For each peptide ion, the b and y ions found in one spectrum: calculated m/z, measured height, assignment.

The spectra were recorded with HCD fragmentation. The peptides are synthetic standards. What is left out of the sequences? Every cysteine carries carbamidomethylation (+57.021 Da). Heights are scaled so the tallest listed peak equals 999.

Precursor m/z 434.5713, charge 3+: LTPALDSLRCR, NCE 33
* 175.119   60 y1
* 215.139   100 b2
* 335.150   20 y2
* 346.187   280 y5²⁺
* 403.701   50 y6²⁺
* 460.243   240 y7²⁺
* 495.761   589 y8²⁺
* 544.287   999 y9²⁺
* 594.811   30 y10²⁺
* 691.367   20 y5
* 806.394   10 y6

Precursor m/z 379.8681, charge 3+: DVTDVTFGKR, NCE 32
* 175.119   420 y1
* 215.103   140 b2
* 254.156   50 y4²⁺
* 303.214   30 y2
* 304.679   100 y5²⁺
* 316.150   80 b3
* 354.214   80 y6²⁺
* 360.235   320 y3
* 411.727   40 y7²⁺
* 462.251   40 y8²⁺
* 507.304   519 y4
* 608.352   999 y5
* 707.420   410 y6
* 822.447   160 y7

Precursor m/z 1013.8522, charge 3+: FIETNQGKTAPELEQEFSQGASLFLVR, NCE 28
* 175.119   300 y1
* 261.160   220 b2
* 274.187   180 y2
* 387.271   240 y3
* 390.202   110 b3
* 491.250   60 b4
* 495.790   20 y9²⁺
* 534.340   350 y4
* 539.306   10 y10²⁺
* 594.306   20 b11²⁺
* 605.293   50 b5
* 612.840   10 y11²⁺
* 647.424   160 y5
* 658.828   50 b12²⁺
* 715.370   40 b13²⁺
* 733.352   90 b6
* 734.456   430 y6
* 741.391   20 y13²⁺
* 779.891   70 b14²⁺
* 790.373   30 b7
* 805.493   250 y7
* 843.920   70 b15²⁺
* 862.515   999 y8
* 908.442   140 b16²⁺
* 918.468   50 b8
* 975.502   90 y17²⁺
* 981.976   50 b17²⁺
* 990.573   370 y9
* 1019.516   80 b9
* 1025.492   20 b18²⁺
* 1077.605   729 y10
* 1089.521   20 b19²⁺
* 1090.553   390 b10
* 1118.032   30 b20²⁺
* 1125.592   20 y20²⁺
* 1154.103   40 y21²⁺
* 1224.674   500 y11
* 1275.153   20 y23²⁺
* 1316.648   80 b12
* 1325.677   40 y24²⁺
* 1353.716   260 y12
* 1390.198   30 y25²⁺
* 1429.732   90 b13
* 1481.775   110 y13
* 1558.775   100 b14
* 1610.817   50 y14
* 1686.833   20 b15
* 1815.876   20 b16
* 1949.997   10 y17
* 1962.944   10 b17

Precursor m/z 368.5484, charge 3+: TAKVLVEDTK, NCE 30
* 147.113   300 y1
* 173.092   110 b2
* 248.160   999 y2
* 301.187   90 b3
* 363.187   250 y3
* 400.255   370 b4
* 466.277   50 y8²⁺
* 492.230   519 y4
* 513.340   390 b5
* 591.298   270 y5
* 612.408   60 b6
* 704.383   200 y6
* 803.451   170 y7

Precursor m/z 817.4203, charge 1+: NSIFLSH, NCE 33
* 156.077   779 y1
* 202.082   210 b2
* 243.109   999 y2
* 315.166   959 b3
* 356.193   340 y3
* 462.235   370 b4
* 503.261   430 y4
* 703.377   50 y6

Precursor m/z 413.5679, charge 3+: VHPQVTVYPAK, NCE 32
* 147.113   230 y1
* 158.105   20 y3²⁺
* 218.150   230 y2
* 231.627   20 b4²⁺
* 237.135   480 b2
* 239.637   30 y4²⁺
* 315.203   999 y3
* 331.685   40 b6²⁺
* 334.187   40 b3
* 462.246   380 b4
* 478.266   400 y4
* 561.314   150 b5
* 577.334   110 y5
* 662.362   60 b6
* 678.382   110 y6
* 761.430   10 b7

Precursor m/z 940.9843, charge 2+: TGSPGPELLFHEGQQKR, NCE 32
* 159.076   40 b2
* 175.119   190 y1
* 246.108   50 b3
* 303.214   40 y2
* 400.183   40 b5
* 431.272   40 y3
* 515.265   20 y8²⁺
* 616.353   220 y5
* 628.349   30 y10²⁺
* 739.362   20 b8
* 741.397   260 y12²⁺
* 745.395   190 y6
* 769.907   140 y13²⁺
* 818.434   999 y14²⁺
* 852.446   20 b9
* 853.928   30 b16²⁺
* 861.950   120 y15²⁺
* 882.454   430 y7
* 890.460   20 y16²⁺
* 999.515   20 b10
* 1029.522   500 y8
* 1136.573   30 b11
* 1142.607   280 y9
* 1255.691   130 y10
* 1265.616   30 b12
* 1384.733   40 y11
* 1481.786   90 y12
* 1538.807   100 y13
* 1635.860   20 y14

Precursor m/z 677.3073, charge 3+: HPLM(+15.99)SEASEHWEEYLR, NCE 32
* 175.119   240 y1
* 235.119   629 b2
* 451.266   160 y3
* 499.716   80 b9²⁺
* 516.749   380 y7²⁺
* 568.245   110 b10²⁺
* 580.309   240 y4
* 624.786   40 y9²⁺
* 660.304   180 y10²⁺
* 709.352   609 y5
* 711.313   40 b6
* 724.826   40 y11²⁺
* 768.342   270 y12²⁺
* 782.350   30 b7
* 841.859   240 y13²⁺
* 895.431   999 y6
* 898.401   230 y14²⁺
* 946.928   280 y15²⁺
* 998.425   160 b9
* 1032.490   320 y7
* 1161.532   70 y8
* 1248.564   150 y9
* 1319.601   130 y10
* 1535.676   80 y12

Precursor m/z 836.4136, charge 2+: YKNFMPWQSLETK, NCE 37
* 147.113   320 y1
* 248.160   639 y2
* 292.166   370 b2
* 377.203   200 y3
* 406.208   400 b3
* 490.287   170 y4
* 577.319   470 y5
* 684.317   140 b5
* 705.378   220 y6
* 781.370   130 b6
* 891.457   160 y7
* 988.510   999 y8
* 1119.550   190 y9
* 1380.662   130 y11

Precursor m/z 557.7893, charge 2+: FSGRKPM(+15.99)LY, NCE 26
* 182.081   230 y1
* 235.108   140 b2
* 295.165   150 y2
* 337.193   110 b6²⁺
* 410.710   140 b7²⁺
* 440.739   110 y7²⁺
* 448.230   50 b4
* 467.252   999 b8²⁺
* 484.255   330 y8²⁺
* 539.253   220 y4
* 576.325   360 b5
* 667.348   40 y5
* 820.413   160 b7
* 880.471   120 y7
* 967.503   90 y8

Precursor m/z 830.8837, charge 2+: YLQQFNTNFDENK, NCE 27
* 147.113   90 y1
* 261.156   270 y2
* 277.155   440 b2
* 390.198   180 y3
* 405.213   480 b3
* 491.217   10 y8²⁺
* 505.225   320 y4
* 533.272   210 b4
* 564.751   40 y9²⁺
* 628.781   30 y10²⁺
* 652.294   260 y5
* 680.340   150 b5
* 692.810   270 y11²⁺
* 749.352   120 y12²⁺
* 766.337   300 y6
* 794.383   40 b6
* 867.384   410 y7
* 895.431   50 b7
* 981.427   839 y8
* 1009.474   20 b8
* 1128.496   999 y9
* 1156.542   20 b9
* 1256.554   709 y10
* 1271.569   20 b10
* 1384.613   310 y11
* 1497.697   20 y12

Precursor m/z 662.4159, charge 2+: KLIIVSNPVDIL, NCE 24
* 132.102   60 y1
* 242.186   20 b2
* 245.186   310 y2
* 355.270   110 b3
* 360.213   70 y3
* 384.753   20 b7²⁺
* 433.279   120 b8²⁺
* 468.354   280 b4
* 482.813   110 b9²⁺
* 540.327   899 b10²⁺
* 556.334   170 y5
* 567.423   430 b5
* 596.869   210 b11²⁺
* 654.455   60 b6
* 670.377   20 y6
* 757.409   40 y7
* 768.498   310 b7
* 856.477   40 y8
* 865.551   10 b8
* 964.619   260 b9
* 969.562   20 y9
* 1079.646   999 b10
* 1192.730   90 b11